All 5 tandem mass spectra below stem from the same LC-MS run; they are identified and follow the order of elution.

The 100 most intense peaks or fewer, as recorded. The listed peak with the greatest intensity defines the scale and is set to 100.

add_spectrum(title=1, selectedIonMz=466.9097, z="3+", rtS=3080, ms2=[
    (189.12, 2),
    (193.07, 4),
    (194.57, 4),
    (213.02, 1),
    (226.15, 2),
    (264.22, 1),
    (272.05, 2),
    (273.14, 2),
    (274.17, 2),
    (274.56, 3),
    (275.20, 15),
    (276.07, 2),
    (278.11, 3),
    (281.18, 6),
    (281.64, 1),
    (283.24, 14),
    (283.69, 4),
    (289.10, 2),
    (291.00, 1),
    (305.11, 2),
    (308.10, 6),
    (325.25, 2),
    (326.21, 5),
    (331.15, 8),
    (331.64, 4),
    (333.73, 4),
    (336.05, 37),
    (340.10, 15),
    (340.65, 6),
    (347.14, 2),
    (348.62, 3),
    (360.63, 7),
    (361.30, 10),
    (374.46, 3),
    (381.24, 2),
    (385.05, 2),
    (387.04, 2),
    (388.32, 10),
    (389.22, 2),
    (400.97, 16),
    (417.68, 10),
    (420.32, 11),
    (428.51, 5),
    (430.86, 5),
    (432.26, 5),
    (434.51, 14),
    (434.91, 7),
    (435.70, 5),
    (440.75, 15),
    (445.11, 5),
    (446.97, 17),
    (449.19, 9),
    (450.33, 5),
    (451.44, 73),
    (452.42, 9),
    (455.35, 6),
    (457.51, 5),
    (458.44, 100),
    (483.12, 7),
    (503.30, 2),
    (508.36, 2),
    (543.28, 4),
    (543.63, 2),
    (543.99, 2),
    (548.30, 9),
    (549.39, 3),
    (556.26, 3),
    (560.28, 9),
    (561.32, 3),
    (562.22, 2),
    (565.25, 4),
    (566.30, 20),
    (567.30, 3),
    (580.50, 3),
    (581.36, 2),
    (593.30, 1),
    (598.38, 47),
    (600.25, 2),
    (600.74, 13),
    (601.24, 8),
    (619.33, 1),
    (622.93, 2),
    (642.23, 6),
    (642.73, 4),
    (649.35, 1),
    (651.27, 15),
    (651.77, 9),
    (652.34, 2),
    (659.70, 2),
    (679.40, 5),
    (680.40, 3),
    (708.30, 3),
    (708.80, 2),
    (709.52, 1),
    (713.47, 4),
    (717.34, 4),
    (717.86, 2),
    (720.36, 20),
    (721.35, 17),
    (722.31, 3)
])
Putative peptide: [TMTpro]-C[Carbamidomethyl]TLC[Carbamidomethyl]GNLTR - very strong, 99%
What each peak is: 417.68 y7++, 420.32 b4++, 449.19 b5++, 503.30 y4, 548.30 b2-H2O, 549.39 b2-H2O isotope, 560.28 y5, 561.32 y5 isotope, 566.30 b2, 567.30 b2 isotope, 651.27 a3, 679.40 b3, 720.36 y6

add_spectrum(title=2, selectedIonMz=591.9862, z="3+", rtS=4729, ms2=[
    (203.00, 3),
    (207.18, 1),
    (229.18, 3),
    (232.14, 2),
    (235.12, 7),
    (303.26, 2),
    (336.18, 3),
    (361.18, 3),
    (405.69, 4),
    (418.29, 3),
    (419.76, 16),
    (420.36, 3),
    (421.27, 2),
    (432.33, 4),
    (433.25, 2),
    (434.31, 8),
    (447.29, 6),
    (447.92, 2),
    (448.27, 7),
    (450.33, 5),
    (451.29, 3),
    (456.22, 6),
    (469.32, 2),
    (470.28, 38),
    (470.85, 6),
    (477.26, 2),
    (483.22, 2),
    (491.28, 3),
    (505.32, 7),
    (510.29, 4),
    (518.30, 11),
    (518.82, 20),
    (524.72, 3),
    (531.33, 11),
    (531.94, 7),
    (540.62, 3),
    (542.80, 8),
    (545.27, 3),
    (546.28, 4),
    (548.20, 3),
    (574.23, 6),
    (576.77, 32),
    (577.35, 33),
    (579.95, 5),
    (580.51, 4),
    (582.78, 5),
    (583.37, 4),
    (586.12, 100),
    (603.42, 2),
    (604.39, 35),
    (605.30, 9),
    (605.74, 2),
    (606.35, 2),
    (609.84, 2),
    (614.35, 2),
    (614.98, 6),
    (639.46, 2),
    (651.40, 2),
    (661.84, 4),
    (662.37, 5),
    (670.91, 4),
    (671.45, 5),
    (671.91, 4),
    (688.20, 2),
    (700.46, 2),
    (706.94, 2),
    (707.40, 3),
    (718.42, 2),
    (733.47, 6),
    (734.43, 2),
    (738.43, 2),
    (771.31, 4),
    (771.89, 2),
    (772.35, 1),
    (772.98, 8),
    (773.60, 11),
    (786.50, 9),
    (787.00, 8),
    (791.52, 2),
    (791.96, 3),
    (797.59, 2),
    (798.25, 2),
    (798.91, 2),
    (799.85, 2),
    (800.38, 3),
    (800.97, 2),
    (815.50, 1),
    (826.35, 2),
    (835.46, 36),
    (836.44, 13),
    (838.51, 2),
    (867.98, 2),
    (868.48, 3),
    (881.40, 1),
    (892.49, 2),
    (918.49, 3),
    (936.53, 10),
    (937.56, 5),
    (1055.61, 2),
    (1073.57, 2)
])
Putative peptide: [TMTpro]-EAVPHTPVWFMR - very strong, 99%
What each peak is: 419.76 b5++, 434.31 b1, 470.28 b6++, 505.32 b2, 518.82 b7++, 576.77 y9-H2O++, 604.39 b3, 605.30 b3 isotope, 670.91 y11++, 738.43 y5, 835.46 y6, 836.44 y6 isotope, 936.53 y7, 937.56 y7 isotope, 1073.57 y8

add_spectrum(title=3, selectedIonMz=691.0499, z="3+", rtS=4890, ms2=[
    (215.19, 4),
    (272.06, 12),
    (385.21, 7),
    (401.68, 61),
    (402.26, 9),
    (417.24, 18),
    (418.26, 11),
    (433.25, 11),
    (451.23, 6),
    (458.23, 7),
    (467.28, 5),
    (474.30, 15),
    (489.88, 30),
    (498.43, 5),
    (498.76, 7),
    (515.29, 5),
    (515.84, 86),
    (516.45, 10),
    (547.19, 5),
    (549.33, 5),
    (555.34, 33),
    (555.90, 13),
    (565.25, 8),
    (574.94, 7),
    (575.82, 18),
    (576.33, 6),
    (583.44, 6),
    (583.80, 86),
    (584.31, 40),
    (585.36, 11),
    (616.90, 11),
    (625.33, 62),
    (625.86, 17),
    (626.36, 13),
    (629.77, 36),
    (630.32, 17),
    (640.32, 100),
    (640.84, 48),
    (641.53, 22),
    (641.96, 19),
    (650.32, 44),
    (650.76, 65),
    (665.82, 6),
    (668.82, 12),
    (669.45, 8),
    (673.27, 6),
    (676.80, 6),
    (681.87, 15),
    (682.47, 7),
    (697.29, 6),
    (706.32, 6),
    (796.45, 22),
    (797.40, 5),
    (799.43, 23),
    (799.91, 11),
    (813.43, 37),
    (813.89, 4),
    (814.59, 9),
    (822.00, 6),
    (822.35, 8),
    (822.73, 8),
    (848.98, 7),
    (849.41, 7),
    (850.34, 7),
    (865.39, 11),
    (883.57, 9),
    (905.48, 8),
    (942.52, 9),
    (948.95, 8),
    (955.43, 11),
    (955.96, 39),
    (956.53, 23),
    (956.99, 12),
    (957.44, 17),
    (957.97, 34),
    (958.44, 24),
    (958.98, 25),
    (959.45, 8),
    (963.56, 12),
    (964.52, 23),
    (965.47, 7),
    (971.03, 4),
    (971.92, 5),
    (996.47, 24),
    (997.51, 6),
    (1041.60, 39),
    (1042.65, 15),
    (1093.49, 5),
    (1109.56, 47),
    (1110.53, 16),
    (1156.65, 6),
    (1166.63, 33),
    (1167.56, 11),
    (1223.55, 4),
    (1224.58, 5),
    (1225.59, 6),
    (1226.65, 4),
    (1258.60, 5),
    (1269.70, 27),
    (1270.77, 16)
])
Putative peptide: [TMTpro]-ERPDLDVEPLEVLSR - very strong, 99%
What each peak is: 401.68 b4++, 458.23 b5++, 474.30 y4, 515.84 b6++, 565.25 b7++, 629.77 b8++, 669.45 b3-H2O or b9-H2O++, 799.43 b11++, 813.43 y7, 848.98 b12++, 905.48 b13++, 942.52 y8, 948.95 b14++, 1041.60 y9, 1042.65 y9 isotope, 1156.65 y10, 1258.60 b8, 1269.70 y11, 1270.77 y11 isotope

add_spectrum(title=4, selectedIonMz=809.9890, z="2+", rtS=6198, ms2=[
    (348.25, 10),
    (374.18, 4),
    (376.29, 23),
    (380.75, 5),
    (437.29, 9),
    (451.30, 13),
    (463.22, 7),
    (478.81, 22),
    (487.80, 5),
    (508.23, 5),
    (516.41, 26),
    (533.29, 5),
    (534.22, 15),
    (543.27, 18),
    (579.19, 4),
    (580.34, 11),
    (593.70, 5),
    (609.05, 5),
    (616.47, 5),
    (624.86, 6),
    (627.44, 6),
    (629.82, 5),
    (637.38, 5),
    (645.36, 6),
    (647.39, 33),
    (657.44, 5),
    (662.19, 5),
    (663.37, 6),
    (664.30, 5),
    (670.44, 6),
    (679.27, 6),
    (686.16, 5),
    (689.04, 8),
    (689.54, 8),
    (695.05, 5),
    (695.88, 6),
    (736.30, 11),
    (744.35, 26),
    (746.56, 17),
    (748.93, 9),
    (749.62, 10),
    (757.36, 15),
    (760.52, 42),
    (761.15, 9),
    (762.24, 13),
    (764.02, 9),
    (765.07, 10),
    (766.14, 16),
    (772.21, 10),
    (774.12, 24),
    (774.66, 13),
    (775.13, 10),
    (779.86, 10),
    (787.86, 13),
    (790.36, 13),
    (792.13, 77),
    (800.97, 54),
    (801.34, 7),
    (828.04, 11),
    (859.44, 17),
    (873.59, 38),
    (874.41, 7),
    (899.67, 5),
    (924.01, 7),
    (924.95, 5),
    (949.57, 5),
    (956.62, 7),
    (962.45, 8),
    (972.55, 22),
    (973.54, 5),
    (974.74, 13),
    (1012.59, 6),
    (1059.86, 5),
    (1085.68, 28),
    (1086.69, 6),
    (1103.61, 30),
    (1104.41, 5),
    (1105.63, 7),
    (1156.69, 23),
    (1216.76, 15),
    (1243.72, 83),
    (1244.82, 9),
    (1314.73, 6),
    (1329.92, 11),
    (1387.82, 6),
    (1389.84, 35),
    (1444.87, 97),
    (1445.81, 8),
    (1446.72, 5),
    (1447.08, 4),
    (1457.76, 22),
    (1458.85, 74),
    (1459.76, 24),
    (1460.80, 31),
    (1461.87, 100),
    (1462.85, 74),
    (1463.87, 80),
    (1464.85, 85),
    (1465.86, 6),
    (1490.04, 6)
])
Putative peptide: [TMTpro]-ASALLLTELLDR - very strong, 99%
What each peak is: 348.25 a1, 376.29 b1, 463.22 b2, 516.41 y4 or b3-H2O, 534.22 b3, 543.27 y9++, 627.44 y5-H2O, 645.36 y5, 647.39 b4, 746.56 y6, 760.52 b5, 800.97 prec-H2O++, 859.44 y7, 873.59 b6, 874.41 b6 isotope, 956.62 b7-H2O, 972.55 y8, 973.54 y8 isotope, 974.74 b7, 1085.68 y9, 1086.69 y9 isotope, 1103.61 b8, 1156.69 y10, 1216.76 b9, 1243.72 y11, 1244.82 y11 isotope, 1329.92 b10, 1444.87 b11, 1445.81 b11 isotope

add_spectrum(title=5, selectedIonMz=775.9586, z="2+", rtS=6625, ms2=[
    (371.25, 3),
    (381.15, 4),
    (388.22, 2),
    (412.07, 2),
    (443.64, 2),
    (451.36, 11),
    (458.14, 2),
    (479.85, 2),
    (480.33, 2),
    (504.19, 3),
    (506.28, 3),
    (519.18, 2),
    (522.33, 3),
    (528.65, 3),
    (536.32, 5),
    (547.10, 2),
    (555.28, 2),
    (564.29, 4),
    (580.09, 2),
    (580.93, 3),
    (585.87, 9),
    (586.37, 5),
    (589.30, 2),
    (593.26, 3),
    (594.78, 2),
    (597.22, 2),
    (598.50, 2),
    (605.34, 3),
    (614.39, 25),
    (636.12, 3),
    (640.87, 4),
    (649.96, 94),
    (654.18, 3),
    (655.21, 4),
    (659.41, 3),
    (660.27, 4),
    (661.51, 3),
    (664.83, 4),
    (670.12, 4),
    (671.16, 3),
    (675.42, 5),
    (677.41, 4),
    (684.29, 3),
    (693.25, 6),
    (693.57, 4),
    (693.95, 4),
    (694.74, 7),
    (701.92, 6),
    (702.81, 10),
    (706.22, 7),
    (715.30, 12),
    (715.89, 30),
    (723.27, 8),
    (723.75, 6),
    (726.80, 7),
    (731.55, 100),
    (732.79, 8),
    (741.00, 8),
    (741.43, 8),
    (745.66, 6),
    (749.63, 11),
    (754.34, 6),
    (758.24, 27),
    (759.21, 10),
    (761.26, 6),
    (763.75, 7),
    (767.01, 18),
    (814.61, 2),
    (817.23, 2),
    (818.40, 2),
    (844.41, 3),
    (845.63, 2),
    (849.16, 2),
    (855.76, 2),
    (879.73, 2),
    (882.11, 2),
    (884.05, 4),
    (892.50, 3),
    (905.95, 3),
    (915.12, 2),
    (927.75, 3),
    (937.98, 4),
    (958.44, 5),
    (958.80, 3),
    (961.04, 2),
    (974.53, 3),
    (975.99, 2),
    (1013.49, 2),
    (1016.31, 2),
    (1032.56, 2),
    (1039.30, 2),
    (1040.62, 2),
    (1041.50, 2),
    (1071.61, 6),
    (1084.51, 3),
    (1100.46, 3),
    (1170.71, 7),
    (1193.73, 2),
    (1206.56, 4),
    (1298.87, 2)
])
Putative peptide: [TMTpro]-VLDGVAVLVGAYA - strong, 90%
What each peak is: 381.15 y4, 480.33 y5, 593.26 y6, 614.39 b3-H2O, 767.01 prec-H2O++, 958.44 b7, 1071.61 b8, 1170.71 b9, 1298.87 b11

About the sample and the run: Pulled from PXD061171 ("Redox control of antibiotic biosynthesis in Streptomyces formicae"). Sample species: Streptomyces formicae. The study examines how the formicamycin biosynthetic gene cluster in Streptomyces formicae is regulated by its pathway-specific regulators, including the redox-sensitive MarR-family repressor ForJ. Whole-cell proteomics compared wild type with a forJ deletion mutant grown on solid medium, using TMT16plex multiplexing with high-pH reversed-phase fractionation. Experimental condition: material: whole-cell biomass; medium: SFM agar; time: 5 days growth. The enzyme used for digestion was trypsin. Instrument: Orbitrap Eclipse, CID. The fragment scans are low resolution (about ±0.5 m/z).